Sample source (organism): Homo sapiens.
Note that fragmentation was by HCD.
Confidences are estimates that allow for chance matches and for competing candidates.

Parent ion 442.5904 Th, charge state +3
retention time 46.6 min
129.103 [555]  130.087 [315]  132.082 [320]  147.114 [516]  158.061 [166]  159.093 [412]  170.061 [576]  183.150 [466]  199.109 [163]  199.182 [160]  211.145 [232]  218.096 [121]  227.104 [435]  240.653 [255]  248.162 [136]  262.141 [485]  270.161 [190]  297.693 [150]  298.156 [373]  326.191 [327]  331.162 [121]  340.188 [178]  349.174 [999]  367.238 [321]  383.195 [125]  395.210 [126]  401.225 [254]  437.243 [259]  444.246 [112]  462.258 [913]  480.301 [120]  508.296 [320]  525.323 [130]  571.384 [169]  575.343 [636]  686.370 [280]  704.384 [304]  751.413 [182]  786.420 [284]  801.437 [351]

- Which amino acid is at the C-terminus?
  That is lysine (K).

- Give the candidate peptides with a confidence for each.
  {"WKPLPELLSDK": "99%"}

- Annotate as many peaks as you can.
  y1-18 = 129.103; y1-17 = 130.087; y1 = 147.114; immonium W = 159.093; internal PL-28 = 183.150; internal PE-28 = 199.109; internal PL = 211.145; internal PE = 227.104; y2 = 262.141; b2-17 = 298.156; y3-18 = 331.162; internal LPE = 340.188; y3 = 349.174; b3-17 = 395.210; y7^2 = 401.225; internal PLPE = 437.243; y4-18 = 444.246; y4 = 462.258; b4-17 = 508.296; b4 = 525.323; y5 = 575.343; y6-18 = 686.370; y6 = 704.384; b6 = 751.413; y7 = 801.437

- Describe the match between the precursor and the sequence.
  theoretical_mz=442.5870; error=+7.7 ppm.

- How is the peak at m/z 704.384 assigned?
  m/z 704.384 corresponds to y6, i.e. the last 6 residues (ELLSDK), charge 1+.

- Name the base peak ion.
  The peak at m/z 349.174 is the ion y3, which here means the last 3 residues (SDK), charge 1+.

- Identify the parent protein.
  Coiled-coil domain-containing protein 117 (CCDC117, Q8IWD4), residues 211 to 221.